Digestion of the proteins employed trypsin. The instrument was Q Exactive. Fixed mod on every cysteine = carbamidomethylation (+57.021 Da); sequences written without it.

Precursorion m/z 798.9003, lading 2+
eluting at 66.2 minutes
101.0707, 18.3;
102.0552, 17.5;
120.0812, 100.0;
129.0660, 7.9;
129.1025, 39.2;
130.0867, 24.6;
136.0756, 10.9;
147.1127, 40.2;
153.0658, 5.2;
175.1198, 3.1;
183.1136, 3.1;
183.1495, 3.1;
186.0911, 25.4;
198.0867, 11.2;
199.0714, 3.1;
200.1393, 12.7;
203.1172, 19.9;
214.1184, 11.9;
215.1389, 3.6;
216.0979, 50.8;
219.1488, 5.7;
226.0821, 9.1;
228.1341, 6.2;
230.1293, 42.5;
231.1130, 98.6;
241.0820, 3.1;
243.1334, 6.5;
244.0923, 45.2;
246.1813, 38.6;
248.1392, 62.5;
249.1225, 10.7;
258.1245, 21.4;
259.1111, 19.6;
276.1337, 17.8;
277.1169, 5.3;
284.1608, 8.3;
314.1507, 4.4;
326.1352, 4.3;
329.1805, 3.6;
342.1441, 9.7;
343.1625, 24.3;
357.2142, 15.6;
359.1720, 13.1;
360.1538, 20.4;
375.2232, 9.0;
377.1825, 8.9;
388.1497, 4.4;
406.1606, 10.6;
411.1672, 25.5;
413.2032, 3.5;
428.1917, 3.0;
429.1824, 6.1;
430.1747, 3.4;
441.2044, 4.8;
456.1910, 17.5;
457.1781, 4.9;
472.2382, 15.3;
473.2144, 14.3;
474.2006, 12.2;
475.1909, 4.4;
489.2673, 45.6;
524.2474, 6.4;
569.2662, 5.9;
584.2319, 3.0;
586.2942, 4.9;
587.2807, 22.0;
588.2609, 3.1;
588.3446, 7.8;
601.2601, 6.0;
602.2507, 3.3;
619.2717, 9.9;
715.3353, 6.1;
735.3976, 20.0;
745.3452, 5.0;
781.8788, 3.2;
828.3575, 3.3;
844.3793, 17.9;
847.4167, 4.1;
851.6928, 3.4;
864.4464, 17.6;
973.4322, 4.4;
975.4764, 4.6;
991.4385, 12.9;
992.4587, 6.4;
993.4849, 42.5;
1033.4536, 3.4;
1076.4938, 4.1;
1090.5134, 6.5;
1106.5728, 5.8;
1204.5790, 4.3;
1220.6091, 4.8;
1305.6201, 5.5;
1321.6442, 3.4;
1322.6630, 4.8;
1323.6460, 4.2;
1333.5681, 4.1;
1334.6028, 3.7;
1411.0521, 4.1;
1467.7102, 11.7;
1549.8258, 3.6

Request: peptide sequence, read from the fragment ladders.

For the precursor at m/z 798.9003 in charge state 2+, the neutral mass is 1595.786 Da.

With water plus a proton (19.018) as the starting point, the y ladder from the C-terminus reads:
y1 147.1127: +128.0949 = K
y2 246.1813: +99.0686 = V
y3 375.2232: +129.0419 = E
y4 489.2673: +114.0441 = N
y6 735.3976: +246.1303 = a gap that could be F + V
y7 864.4464: +129.0488 = E
y8 993.4849: +129.0385 = E
y9 1106.5728: +113.0879 = L/I
y10 1220.6091: +114.0363 = N
Step from the last y ion to MH+: 376.18 = an unassigned stretch

b ladder from the N-terminus, baseline proton = 1.007:
b2 276.1337: +275.1264 = a gap that could be F + Q, or K + M(+15.99)
b3 377.1825: +101.0488 = T

These steps get as far as <gap 275.1264>TNLEE<gap 246.1303>NEVK, leaving the gaps open. L stands for leucine or isoleucine, which have the same mass.

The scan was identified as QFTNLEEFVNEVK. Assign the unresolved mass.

275.1264 = QF (calculated 275.127)
246.1303 = FV (calculated 246.137)
The whole peptide comes to 1595.783 Da, against 1595.786 measured.

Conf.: 99%
What each peak is:
* 147.1127 = y(1) +K
* 246.1813 = y(2) +V
* 375.2232 = y(3) +E
* 489.2673 = y(4) +N
* 735.3976 = y(6) +FV
* 864.4464 = y(7) +E
* 993.4849 = y(8) +E
* 1106.5728 = y(9) +L
* 1220.6091 = y(10) +N
* 276.1337 = b(2) +QF
* 377.1825 = b(3) +T
* 129.1025 = y(1)-H2O
* 130.0867 = y(1)-NH3
* 357.2142 = y(3)-H2O
* 472.2382 = y(4)-NH3
* 847.4167 = y(7)-NH3
* 975.4764 = y(8)-H2O
* 258.1245 = b(2)-H2O
* 259.1111 = b(2)-NH3
* 359.1720 = b(3)-H2O
* 360.1538 = b(3)-NH3
* 473.2144 = b(4)-H2O
* 474.2006 = b(4)-NH3
* 586.2942 = b(5)-H2O
* 587.2807 = b(5)-NH3
* 715.3353 = b(6)-H2O
* 844.3793 = b(7)-H2O
* 991.4385 = b(8)-H2O
* 1090.5134 = b(9)-H2O
* 1334.6028 = b(11)-NH3
* 101.0707 = a(1)
* 248.1392 = a(2)
* 198.0867 = internal-TN-H2O
* 200.1393 = internal-NL-CO
* 214.1184 = internal-VN
* 215.1389 = internal-LE-CO
* 216.0979 = internal-TN
* 226.0821 = internal-NE-H2O
* 228.1341 = internal-NL
* 231.1130 = internal-FT-H2O
* 243.1334 = internal-LE
* 244.0923 = internal-NE
* 249.1225 = internal-FT
* 277.1169 = internal-EF
* 329.1805 = internal-TNL
* 343.1625 = internal-VNE
* 388.1497 = internal-EEF-H2O
* 406.1606 = internal-EEF
* 102.0552 = imm. E
* 120.0812 = imm. F